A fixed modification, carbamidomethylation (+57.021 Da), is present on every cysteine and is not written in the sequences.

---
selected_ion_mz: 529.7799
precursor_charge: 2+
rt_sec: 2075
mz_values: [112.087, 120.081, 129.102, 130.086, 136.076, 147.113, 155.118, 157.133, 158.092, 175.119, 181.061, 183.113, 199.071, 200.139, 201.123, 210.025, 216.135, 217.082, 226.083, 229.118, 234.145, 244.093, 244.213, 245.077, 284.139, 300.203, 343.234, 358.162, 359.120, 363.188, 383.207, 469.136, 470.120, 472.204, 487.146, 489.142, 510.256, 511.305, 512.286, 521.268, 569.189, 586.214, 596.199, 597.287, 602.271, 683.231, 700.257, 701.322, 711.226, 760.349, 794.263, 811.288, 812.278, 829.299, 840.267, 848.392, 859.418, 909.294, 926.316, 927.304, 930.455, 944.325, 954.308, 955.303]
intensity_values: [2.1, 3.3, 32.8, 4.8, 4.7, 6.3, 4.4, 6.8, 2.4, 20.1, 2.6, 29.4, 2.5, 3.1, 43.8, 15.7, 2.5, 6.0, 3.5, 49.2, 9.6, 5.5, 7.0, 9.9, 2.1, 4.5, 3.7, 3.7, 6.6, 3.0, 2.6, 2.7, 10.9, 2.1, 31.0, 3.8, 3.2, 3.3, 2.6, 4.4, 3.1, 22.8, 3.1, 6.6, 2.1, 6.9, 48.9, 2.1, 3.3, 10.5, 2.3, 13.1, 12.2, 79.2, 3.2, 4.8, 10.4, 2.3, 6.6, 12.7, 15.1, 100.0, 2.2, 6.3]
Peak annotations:
y1 147.113
y2 234.145
y3 363.188
y4 510.256
y5 597.287
y6 760.349
y7 859.418
y8 930.455
b2 200.139
y1-H2O 129.102
y1-NH3 130.086
y2-H2O 216.135
b2-NH3 183.113
precursor-NH3++ 521.268
Imm-F 120.081
Imm-Y 136.076
Sequences that fit:
#1 KAVYSFESK, firm
Theoretical neutral mass: 1057.5444 Da
Precursor mass error: +0.8 ppm
Cleavages seen: 8 of 8
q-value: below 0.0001
Source protein: Dipeptidyl-peptidase, putative (EHI_182720, C4LV53)
Taxon: Entamoeba histolytica

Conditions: In terms of species, the sample is from Entamoeba histolytica HM-1:IMSS. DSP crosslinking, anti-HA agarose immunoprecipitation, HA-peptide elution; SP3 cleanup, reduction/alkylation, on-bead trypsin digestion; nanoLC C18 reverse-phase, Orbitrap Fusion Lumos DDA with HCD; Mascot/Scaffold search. Sample conditions: strain: HM-1:IMSS; material: trophozoites; genotype: HA-EhRacM overexpression; treatment: DSP crosslinking; medium: BIS medium; extract: anti-HA co-immunoprecipitation eluate. Enzyme used for proteolysis: trypsin. Source instrument: Orbitrap Fusion Lumos.